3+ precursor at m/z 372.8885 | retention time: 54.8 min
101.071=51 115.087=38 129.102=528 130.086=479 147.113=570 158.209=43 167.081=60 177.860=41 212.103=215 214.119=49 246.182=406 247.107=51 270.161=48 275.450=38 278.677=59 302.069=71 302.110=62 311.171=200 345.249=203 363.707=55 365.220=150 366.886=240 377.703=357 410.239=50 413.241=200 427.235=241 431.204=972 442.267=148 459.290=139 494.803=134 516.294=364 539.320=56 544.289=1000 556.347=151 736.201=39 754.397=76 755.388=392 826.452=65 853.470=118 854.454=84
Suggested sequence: QYRLPNVVK (confident)
Chemical formula: C51H85N15O13
Calculated monoisotopic mass: 1115.6451 Da
Share of listed intensity explained: 85%
Bonds covered: 6 of 8
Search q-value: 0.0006
Protein match: Heat-shock protein Hsp20 (BSQ49_11185, A0A3S6QRJ1)
Protein positions: 103-111
Taxon: Liquorilactobacillus hordei
Precursor neutral mass: 1115.644 Da
Order not shown by the fragments: Y2-L4
Peak annotations: a_1 = 101.071; y_1-H2O = 129.102; y_1-NH3 = 130.086; y_1 = 147.113; int PN = 212.103; int NV = 214.119; y_2 = 246.182; y_5-NH3++ = 270.161; y_5++ = 278.677; int PNV = 311.171; y_3 = 345.249; precursor-H2O+++ = 366.886; b_6-H2O++ = 377.703; int PNVV = 410.239; b_7-H2O++ = 427.235; b_3-NH3 = 431.204; y_4-NH3 = 442.267; y_4 = 459.290; y_8++ = 494.803; y_5-NH3 = 539.320; b_4-NH3 = 544.289; y_5 = 556.347; b_6-H2O = 754.397; b_6-NH3 = 755.388; b_7-H2O = 853.470; b_7-NH3 = 854.454

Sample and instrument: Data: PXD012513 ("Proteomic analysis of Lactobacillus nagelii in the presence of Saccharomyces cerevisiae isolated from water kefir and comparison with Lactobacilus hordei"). The sample: organism: Liquorilactobacillus hordei; strain: TMW 1.1822; material: whole culture cells; treatment: none (single culture); time: 10 hour; medium: water kefir medium. Enzymatic digestion was performed using trypsin. The spectra come from Q Exactive HF, and fragmentation was by HCD.